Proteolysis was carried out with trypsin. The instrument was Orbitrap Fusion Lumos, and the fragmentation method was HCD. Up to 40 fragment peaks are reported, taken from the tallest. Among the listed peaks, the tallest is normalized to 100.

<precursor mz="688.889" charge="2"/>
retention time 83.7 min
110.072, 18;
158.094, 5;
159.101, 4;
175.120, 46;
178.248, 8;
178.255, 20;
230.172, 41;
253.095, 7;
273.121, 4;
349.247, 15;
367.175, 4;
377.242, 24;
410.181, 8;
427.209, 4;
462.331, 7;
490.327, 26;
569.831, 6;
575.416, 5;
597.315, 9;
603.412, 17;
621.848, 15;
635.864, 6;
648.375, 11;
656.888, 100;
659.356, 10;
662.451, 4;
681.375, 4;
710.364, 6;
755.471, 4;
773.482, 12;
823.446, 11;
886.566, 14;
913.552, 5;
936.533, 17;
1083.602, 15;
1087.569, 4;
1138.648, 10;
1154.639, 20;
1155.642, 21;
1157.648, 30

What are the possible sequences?
(+229.16)-FLISM(+15.99)LHDR
ID confidence: 98%
Alternative assignments: n/a

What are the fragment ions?
imm(H) (110.072), y1-NH3 (158.094), y1 (175.120), whole tag (230.172), y2-NH3 (273.121), a1 (349.247), b1 (377.242), y3-NH3 (410.181), y3 (427.209), a2 (462.331), b2 (490.327), a3 (575.416), b3 (603.412), prec-CH4SO²⁺ (656.888), y6-CH4SO (710.364), b5-CH4SO (773.482), y7-CH4SO (823.446), b6-CH4SO (886.566), y8-CH4SO (936.533), b8-CH4SO (1138.648)

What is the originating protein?
Transcriptional regulator, LysR family (Dhaf_0263, B8G0R2), residues 288 to 296.